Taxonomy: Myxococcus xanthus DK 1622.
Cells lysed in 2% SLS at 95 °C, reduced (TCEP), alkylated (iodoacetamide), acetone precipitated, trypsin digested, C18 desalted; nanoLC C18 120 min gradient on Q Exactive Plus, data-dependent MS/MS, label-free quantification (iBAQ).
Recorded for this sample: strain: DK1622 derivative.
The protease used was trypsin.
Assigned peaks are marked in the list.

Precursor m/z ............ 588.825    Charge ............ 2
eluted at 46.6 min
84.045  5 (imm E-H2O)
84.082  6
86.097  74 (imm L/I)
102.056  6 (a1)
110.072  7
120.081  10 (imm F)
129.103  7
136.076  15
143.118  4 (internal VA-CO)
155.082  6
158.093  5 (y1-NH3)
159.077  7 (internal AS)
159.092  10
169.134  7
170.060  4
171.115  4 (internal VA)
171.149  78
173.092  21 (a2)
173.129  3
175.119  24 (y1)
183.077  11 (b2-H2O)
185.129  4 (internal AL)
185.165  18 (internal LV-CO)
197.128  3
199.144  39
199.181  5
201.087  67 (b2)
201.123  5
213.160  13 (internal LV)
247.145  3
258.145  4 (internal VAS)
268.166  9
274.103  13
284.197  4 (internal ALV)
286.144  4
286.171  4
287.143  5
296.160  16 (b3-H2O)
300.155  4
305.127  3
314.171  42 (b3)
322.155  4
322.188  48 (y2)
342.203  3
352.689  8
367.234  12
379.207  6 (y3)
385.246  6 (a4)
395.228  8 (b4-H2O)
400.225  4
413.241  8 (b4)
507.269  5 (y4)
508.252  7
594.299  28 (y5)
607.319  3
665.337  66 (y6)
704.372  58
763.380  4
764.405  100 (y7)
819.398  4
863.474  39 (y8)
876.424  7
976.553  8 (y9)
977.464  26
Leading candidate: EALVVASQGFR
Probability: 0.99
Molecular formula: C52H85N15O16 | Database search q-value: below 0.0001 | Taxon: Myxococcus xanthus | Measured neutral mass: 1175.635 Da | Order taken from the database: E1-A2
Further peaks fit a co-eluting peptide: VVTGDPVADFR (2+, m/z 588.31): b2 (199.144) | y4 (508.252) | y5 (607.319) | y6 (704.372) | y7 (819.398) | y8 (876.424) | y9 (977.464)